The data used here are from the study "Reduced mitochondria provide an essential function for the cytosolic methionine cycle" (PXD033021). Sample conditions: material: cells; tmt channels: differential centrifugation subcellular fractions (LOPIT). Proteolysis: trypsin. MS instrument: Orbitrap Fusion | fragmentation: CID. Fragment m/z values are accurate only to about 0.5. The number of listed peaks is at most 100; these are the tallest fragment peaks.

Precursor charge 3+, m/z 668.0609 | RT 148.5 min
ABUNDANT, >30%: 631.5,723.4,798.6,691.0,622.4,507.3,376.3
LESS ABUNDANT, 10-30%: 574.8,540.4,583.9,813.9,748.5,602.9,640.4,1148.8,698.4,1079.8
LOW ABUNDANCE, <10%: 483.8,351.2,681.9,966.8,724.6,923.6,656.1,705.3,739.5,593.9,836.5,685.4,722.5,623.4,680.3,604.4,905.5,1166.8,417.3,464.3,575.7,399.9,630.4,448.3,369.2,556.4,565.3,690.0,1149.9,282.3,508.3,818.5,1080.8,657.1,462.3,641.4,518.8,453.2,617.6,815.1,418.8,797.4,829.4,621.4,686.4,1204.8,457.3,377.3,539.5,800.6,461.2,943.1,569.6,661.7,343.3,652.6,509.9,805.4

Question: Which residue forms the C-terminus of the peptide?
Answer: That is lysine (K).

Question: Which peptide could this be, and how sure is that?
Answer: (tmt)-INVEIPALSITDMK(tmt)
Chance of being right: 0.99

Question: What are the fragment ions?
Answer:
* 376.3 = y1
* 507.3 = y2
* 622.4 = y3
* 723.4 = y4
* 836.5 = y5
* 923.6 = y6
* 602.9 = y9++
* 556.4 = b3
* 685.4 = b4
* 798.6 = b5
* 448.3 = b6++
* 966.8 = b7
* 483.8 = b7++
* 1079.8 = b8
* 540.4 = b8++
* 1166.8 = b9
* 583.9 = b9++
* 640.4 = b10++
* 691.0 = b11++
* 748.5 = b12++
* 813.9 = b13++
* 604.4 = y3-H2O
* 705.3 = y4-H2O
* 905.5 = y6-H2O
* 593.9 = y9-H2O++
* 574.8 = b9-H2O++
* 631.5 = b10-H2O++
* 681.9 = b11-H2O++
* 739.5 = b12-H2O++
* 377.3 = y1 isotope
* 508.3 = y2 isotope
* 623.4 = y3 isotope
* 686.4 = b4 isotope
* 724.6 = y4 isotope
* 1080.8 = b8 isotope

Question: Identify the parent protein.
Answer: Hydrogenase maturase (PAPYR_1252, A0ABQ8UWZ2), residues 198 to 211 (other genes whose proteins hold it: 1).